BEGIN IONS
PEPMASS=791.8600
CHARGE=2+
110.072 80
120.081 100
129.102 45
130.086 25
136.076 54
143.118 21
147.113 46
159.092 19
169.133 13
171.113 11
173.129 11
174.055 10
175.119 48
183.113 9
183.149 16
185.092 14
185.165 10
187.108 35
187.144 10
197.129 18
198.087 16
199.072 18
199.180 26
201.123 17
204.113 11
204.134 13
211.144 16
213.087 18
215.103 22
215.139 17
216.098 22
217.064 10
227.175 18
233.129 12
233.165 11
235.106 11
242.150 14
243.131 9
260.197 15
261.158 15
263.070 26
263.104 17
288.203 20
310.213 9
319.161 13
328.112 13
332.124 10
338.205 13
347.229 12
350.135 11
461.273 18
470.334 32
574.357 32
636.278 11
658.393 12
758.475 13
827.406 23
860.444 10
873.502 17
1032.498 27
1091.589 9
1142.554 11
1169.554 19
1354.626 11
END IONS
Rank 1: M(ox)DNDSMDAILNSIK (high)
Chemical formula: C63H107N17O26S2
Mass error: +2.5 ppm
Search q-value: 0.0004
Measured neutral mass: 1581.705 Da
Residues the ladder does not order: M1-D2, N3-D4, S5-M6, A8-I9
Ion assignments: 147.11 = y1, 260.20 = y2, 347.23 = y3, 461.27 = y4, 574.36 = y5, 758.48 = y7, 873.50 = y8, 1091.59 = y10, 263.07 = b2, 129.10 = y1-H2O, 130.09 = y1-NH3, 199.07 = b2-CH4SO

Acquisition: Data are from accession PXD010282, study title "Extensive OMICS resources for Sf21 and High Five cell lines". Organisms in this study: Spodoptera frugiperda and Trichoplusia ni. The sample: strain: Sf21; material: cells; extract: tryptic peptides, high pH reversed-phase prefractionated; method: MaxQuant Andromeda peak list, HCD FTMS. Proteolysis was carried out with trypsin. Multiply charged fragments may be listed at their singly charged m/z, since the data were charge-deconvoluted.